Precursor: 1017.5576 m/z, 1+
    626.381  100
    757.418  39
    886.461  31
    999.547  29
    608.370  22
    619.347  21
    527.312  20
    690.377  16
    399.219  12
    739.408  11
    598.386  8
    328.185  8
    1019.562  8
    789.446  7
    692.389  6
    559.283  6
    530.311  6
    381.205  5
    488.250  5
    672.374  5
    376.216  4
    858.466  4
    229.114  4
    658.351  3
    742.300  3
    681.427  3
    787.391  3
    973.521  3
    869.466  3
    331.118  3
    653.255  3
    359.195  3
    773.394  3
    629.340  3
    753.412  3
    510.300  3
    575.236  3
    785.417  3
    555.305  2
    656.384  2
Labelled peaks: {"619.347": "y5", "690.377": "y6 +A", "789.446": "y7 +V", "229.114": "b2 +EV", "328.185": "b3 +V", "399.219": "b4 +A", "527.312": "b5 +K", "626.381": "b6 +V", "757.418": "b7 +M", "886.461": "b8 +E", "672.374": "y6-H2O", "381.205": "b4-H2O", "608.370": "b6-H2O", "739.408": "b7-H2O", "598.386": "a6", "858.466": "a8", "999.547": "parent-H2O", "488.250": "int(KVME)"}
Assignment: EVVAKVMEL, 99%
Chemical formula: C45H80N10O14S | Theoretical neutral mass: 1016.5576 Da | Error: -7.2 ppm | Bonds covered: 7 of 8 | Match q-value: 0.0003 | From protein: Exportin-6 (XPO6, Q96QU8) | Position in protein: 495-503 | Organism: Homo sapiens | Residues the ladder does not order: E1-V2

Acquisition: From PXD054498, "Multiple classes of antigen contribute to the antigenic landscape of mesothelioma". The origin of the sample is Homo sapiens. Data were acquired on peptides that had not been treated with a protease. The instrument was Bruker Daltonics timsTOF series.